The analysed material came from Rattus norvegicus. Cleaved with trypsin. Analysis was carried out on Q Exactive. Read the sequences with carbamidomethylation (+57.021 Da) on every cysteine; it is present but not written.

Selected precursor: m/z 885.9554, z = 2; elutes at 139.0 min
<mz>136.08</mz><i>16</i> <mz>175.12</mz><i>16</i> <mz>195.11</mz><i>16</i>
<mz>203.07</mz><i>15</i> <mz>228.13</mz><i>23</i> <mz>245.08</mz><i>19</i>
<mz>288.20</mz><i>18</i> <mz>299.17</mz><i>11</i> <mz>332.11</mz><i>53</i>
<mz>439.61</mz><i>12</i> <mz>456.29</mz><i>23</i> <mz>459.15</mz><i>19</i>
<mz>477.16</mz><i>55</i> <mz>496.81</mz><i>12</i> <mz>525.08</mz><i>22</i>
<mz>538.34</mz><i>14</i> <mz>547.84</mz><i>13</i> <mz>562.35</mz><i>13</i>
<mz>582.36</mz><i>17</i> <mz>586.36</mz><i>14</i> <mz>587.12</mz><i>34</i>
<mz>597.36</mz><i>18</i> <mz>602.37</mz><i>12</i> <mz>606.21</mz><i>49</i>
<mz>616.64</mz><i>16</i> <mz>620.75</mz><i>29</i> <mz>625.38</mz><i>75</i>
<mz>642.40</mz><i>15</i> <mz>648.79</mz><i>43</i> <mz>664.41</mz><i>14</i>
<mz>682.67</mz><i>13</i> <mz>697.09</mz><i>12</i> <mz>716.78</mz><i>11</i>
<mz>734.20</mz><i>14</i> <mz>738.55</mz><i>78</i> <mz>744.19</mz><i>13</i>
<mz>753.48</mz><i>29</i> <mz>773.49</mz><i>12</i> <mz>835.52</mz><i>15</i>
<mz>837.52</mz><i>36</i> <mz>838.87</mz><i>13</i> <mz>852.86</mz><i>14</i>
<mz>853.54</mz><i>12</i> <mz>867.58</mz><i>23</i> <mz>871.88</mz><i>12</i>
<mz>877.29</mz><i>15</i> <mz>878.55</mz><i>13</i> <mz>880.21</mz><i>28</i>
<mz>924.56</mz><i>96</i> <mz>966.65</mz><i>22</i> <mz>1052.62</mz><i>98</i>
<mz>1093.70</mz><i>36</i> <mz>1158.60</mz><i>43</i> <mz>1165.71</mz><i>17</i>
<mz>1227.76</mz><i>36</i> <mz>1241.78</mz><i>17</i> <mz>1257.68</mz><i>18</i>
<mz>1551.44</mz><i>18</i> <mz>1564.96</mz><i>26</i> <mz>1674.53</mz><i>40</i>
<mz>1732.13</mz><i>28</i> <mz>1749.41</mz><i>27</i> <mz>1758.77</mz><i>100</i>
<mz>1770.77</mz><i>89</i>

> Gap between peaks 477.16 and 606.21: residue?
Spacing 129.05 -> glutamate (E), residue mass 129.04.

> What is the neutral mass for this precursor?
The value is 1769.896 Da, the product of (m/z − 1.00728) and 2.

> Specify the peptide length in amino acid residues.
15 residues.

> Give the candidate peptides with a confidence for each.
[Gln->pyro-Glu]-QYSDELQSVISHLLR [high, 99%]

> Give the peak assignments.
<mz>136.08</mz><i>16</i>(imm Y) <mz>175.12</mz><i>16</i>(y1) <mz>195.11</mz><i>16</i>(unknown)
<mz>203.07</mz><i>15</i>(unknown) <mz>228.13</mz><i>23</i>(unknown) <mz>245.08</mz><i>19</i>(unknown)
<mz>288.20</mz><i>18</i>(y2) <mz>299.17</mz><i>11</i>(unknown) <mz>332.11</mz><i>53</i>(SDE internal)
<mz>439.61</mz><i>12</i>(unknown) <mz>456.29</mz><i>23</i>(unknown) <mz>459.15</mz><i>19</i>(b4-H2O)
<mz>477.16</mz><i>55</i>(b4) <mz>496.81</mz><i>12</i>(unknown) <mz>525.08</mz><i>22</i>(unknown)
<mz>538.34</mz><i>14</i>(y4) <mz>547.84</mz><i>13</i>(unknown) <mz>562.35</mz><i>13</i>(unknown)
<mz>582.36</mz><i>17</i>(unknown) <mz>586.36</mz><i>14</i>(unknown) <mz>587.12</mz><i>34</i>(unknown)
<mz>597.36</mz><i>18</i>(unknown) <mz>602.37</mz><i>12</i>(unknown) <mz>606.21</mz><i>49</i>(b5)
<mz>616.64</mz><i>16</i>(unknown) <mz>620.75</mz><i>29</i>(unknown) <mz>625.38</mz><i>75</i>(y5)
<mz>642.40</mz><i>15</i>(unknown) <mz>648.79</mz><i>43</i>(unknown) <mz>664.41</mz><i>14</i>(unknown)
<mz>682.67</mz><i>13</i>(unknown) <mz>697.09</mz><i>12</i>(unknown) <mz>716.78</mz><i>11</i>(unknown)
<mz>734.20</mz><i>14</i>(unknown) <mz>738.55</mz><i>78</i>(unknown) <mz>744.19</mz><i>13</i>(unknown)
<mz>753.48</mz><i>29</i>(unknown) <mz>773.49</mz><i>12</i>(unknown) <mz>835.52</mz><i>15</i>(unknown)
<mz>837.52</mz><i>36</i>(y7) <mz>838.87</mz><i>13</i>(unknown) <mz>852.86</mz><i>14</i>(unknown)
<mz>853.54</mz><i>12</i>(unknown) <mz>867.58</mz><i>23</i>(unknown) <mz>871.88</mz><i>12</i>(unknown)
<mz>877.29</mz><i>15</i>(unknown) <mz>878.55</mz><i>13</i>(unknown) <mz>880.21</mz><i>28</i>(unknown)
<mz>924.56</mz><i>96</i>(y8) <mz>966.65</mz><i>22</i>(unknown) <mz>1052.62</mz><i>98</i>(y9)
<mz>1093.70</mz><i>36</i>(unknown) <mz>1158.60</mz><i>43</i>(unknown) <mz>1165.71</mz><i>17</i>(y10)
<mz>1227.76</mz><i>36</i>(unknown) <mz>1241.78</mz><i>17</i>(unknown) <mz>1257.68</mz><i>18</i>(unknown)
<mz>1551.44</mz><i>18</i>(unknown) <mz>1564.96</mz><i>26</i>(unknown) <mz>1674.53</mz><i>40</i>(unknown)
<mz>1732.13</mz><i>28</i>(unknown) <mz>1749.41</mz><i>27</i>(unknown) <mz>1758.77</mz><i>100</i>(unknown)
<mz>1770.77</mz><i>89</i>(unknown)

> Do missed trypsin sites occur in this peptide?
Missed sites: 0.

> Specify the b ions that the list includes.
b4 and b5.

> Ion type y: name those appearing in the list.
y1, y2, y4, y5, y7, y8, y9 and y10.

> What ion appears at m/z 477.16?
That peak, m/z 477.16, is b4: the first 4 residues (QYSD), charge 1+.